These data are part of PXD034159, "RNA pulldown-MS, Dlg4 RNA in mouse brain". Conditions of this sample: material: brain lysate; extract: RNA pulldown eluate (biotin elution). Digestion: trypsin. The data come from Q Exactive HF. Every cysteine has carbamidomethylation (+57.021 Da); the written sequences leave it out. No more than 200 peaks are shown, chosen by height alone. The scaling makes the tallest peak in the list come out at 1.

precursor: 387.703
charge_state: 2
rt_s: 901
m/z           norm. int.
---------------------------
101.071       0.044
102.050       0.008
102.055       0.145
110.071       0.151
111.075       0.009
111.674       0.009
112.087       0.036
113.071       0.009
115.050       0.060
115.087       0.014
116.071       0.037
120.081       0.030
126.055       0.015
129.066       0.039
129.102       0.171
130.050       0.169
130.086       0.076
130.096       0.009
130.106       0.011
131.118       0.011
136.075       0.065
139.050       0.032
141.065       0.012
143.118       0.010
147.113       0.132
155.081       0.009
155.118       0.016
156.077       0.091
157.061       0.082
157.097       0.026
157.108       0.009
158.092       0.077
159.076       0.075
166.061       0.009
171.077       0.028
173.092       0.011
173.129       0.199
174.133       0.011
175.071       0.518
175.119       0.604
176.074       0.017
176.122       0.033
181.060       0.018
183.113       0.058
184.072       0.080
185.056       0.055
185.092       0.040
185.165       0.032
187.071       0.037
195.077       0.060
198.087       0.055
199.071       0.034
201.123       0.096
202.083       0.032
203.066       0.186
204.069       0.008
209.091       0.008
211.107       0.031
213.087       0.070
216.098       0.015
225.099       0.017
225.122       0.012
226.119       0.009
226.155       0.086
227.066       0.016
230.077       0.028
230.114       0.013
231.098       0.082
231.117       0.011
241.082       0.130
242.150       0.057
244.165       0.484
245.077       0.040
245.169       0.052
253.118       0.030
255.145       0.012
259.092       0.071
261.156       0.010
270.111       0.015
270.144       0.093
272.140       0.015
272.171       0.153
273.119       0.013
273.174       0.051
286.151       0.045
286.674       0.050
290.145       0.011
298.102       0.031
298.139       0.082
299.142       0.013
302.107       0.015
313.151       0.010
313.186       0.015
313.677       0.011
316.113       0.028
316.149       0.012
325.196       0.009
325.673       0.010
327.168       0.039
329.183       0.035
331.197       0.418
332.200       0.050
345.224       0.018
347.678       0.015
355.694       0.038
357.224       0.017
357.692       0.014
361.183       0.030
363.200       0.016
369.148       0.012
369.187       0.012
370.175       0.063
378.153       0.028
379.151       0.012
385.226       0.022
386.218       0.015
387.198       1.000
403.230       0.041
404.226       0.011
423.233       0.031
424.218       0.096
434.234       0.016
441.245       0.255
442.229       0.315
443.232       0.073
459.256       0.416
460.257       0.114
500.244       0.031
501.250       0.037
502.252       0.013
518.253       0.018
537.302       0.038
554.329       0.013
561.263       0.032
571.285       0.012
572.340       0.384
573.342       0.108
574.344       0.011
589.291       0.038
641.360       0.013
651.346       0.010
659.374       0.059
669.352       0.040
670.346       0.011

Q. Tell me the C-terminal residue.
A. K = lysine.

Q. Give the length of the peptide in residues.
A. The peptide is 7 residues long.

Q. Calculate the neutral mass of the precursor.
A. It comes to 773.391 Da, via (m/z − 1.00728) × 2.

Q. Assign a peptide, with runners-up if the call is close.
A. DSIQSPK
Conf.: 99%
Competing matches: none in contention

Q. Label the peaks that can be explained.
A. immonium Q = 101.07 | y1-18 = 129.10 | y1-17 = 130.09 | y1 = 147.11 | internal SP-28 = 157.10 | internal SI-28 = 173.13 | internal SI-28 M+1 = 174.13 | a2 = 175.07 | a2 M+1 = 176.07 | internal SI-18 = 183.11 | b2-18 = 185.06 | internal SP = 185.09 | internal QS-18 = 198.09 | internal SI = 201.12 | b2 = 203.07 | b2 M+1 = 204.07 | internal QS = 216.10 | y2-18 = 226.16 | internal IQ = 242.15 | y2 = 244.17 | y2 M+1 = 245.17 | y5^2 = 286.67 | b3-18 = 298.14 | b3-18 M+1 = 299.14 | internal QSP = 313.15 | y3-18 = 313.19 | b3 = 316.15 | internal SIQ = 329.18 | y3 = 331.20 | y3 M+1 = 332.20 | y4-18 = 441.25 | y4-17 = 442.23 | y4-17 M+1 = 443.23 | y4 = 459.26 | y4 M+1 = 460.26 | y5-18 = 554.33 | y5 = 572.34 | y5 M+1 = 573.34 | y5 M+2 = 574.34 | y6-18 = 641.36 | y6 = 659.37